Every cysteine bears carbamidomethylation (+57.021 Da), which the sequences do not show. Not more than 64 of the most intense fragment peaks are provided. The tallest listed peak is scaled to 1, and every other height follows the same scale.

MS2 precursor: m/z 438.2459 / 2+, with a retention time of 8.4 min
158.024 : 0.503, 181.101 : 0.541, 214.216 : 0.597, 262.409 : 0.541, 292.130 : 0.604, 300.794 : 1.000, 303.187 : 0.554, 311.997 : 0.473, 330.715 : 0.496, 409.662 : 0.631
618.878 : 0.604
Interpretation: LRRSAWS
Chance of being right: 0.60
Measured neutral mass: 874.477 Da
Peak annotations: 292.130 is y(2) +WS

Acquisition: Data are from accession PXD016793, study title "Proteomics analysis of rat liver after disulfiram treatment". The sample was obtained from Rattus norvegicus. Experimental condition: strain: Sprague-Dawley; material: liver; treatment: disulfiram; dose: 100 mg/kg body weight; medium: standard diet; time: 12 weeks. The peptides result from digestion with trypsin. MS2 spectra: HCD, acquired on Q Exactive.